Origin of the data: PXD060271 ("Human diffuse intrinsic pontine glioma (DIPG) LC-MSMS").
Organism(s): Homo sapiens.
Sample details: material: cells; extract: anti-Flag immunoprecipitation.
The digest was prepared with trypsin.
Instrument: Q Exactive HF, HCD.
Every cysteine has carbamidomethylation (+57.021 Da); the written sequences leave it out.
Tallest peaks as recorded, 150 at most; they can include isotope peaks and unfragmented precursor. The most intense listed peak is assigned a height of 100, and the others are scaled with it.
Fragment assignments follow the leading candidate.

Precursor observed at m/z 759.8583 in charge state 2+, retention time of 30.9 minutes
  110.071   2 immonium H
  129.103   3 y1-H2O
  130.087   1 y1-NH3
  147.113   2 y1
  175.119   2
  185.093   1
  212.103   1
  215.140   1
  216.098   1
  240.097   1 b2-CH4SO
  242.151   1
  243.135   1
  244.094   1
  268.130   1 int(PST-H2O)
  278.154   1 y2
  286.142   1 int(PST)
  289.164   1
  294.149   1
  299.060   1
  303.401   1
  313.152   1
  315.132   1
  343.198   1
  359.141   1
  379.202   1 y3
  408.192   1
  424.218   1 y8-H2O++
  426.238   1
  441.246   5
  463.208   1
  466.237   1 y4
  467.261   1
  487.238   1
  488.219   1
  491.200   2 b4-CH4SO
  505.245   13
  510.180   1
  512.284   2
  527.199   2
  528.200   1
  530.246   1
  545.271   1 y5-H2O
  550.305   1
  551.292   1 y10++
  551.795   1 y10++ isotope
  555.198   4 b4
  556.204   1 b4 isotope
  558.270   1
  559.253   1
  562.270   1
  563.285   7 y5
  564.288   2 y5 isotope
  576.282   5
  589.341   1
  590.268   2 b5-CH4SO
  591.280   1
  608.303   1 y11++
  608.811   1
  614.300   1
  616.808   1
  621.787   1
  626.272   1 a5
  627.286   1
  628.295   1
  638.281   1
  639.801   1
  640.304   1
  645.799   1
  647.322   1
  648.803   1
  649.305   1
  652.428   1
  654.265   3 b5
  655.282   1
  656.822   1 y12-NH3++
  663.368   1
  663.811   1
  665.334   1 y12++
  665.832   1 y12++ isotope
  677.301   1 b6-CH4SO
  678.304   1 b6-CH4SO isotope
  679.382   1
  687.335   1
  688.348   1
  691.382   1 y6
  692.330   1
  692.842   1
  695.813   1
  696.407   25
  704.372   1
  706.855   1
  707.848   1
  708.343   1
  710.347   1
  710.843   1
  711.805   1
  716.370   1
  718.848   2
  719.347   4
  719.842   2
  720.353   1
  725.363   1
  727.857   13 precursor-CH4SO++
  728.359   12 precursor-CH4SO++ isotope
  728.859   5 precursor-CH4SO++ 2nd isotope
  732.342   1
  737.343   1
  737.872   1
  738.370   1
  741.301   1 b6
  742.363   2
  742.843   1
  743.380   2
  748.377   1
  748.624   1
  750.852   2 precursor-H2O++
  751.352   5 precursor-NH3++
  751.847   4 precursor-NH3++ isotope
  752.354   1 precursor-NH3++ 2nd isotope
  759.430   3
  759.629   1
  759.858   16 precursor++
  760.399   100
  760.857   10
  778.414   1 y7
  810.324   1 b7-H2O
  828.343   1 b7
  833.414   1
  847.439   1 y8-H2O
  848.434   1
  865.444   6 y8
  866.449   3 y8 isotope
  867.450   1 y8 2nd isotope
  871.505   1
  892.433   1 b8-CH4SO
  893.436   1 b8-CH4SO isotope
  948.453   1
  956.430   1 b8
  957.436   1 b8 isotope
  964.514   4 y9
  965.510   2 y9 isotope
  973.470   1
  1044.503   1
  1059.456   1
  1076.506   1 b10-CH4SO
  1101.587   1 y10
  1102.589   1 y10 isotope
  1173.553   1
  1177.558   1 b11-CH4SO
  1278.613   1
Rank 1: (ac)-M(ox)NNHVSSKPSTMK
Assignment confidence: 99%
Could also be: none close
PTMs: acetylation on the N-terminus and oxidation on M1
Monoisotopic mass: 1517.6966 Da
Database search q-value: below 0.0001
Protein match: Fatty acid CoA ligase Acsl3 (ACSL3, O95573)
Protein's organism: Homo sapiens
Observed mass: 1517.702 Da
Stretches of unproven order: none